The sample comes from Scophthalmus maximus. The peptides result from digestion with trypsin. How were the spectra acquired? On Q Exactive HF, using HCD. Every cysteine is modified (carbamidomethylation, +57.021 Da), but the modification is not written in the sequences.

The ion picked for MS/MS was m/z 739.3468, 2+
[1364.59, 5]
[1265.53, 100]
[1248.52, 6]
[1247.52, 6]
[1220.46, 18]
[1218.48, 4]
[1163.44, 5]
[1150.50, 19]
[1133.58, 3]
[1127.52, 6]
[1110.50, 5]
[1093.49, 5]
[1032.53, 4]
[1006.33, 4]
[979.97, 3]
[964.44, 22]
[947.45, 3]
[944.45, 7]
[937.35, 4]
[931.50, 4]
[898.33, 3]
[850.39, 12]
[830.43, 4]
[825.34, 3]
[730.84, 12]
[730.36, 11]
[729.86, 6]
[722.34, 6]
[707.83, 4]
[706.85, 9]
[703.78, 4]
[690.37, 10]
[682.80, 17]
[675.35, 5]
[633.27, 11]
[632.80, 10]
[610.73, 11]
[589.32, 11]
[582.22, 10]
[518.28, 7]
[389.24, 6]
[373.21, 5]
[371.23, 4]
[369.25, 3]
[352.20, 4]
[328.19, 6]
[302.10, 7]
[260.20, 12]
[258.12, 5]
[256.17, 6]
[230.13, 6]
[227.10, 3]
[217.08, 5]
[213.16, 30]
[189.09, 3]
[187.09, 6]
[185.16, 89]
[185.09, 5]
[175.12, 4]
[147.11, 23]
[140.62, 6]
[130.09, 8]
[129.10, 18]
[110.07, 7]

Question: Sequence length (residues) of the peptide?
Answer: 13 residues.

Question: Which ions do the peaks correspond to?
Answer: 147.11 y1 +K | 260.20 y2 +I | 389.24 y3 +E | 518.28 y4 +E | 589.32 y5 +A | 690.37 y6 +T | 850.39 y7 +C | 964.44 y8 +N | 1093.49 y9 +E | 1150.50 y10 +G | 1265.53 y11 +D | 633.27 y11(2+) | 1364.59 y12 +V | 682.80 y12(2+) | 213.16 b2 +LV | 328.19 b3 +D | 129.10 y1-H2O | 130.09 y1-NH3 | 371.23 y3-H2O | 1247.52 y11-H2O | 1248.52 y11-NH3 | 185.16 a2 | 302.10 DGE internal

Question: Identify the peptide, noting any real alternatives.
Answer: LVDGENCTAEEIK - 99%

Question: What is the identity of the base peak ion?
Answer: What appears at m/z 1265.53 is y11, namely the last 11 residues (DGENCTAEEIK), charge 1+.

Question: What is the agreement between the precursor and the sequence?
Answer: Against the calculated m/z of 739.3456, the error is +1.6 ppm.

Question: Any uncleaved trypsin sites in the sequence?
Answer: Missed cleavages: none.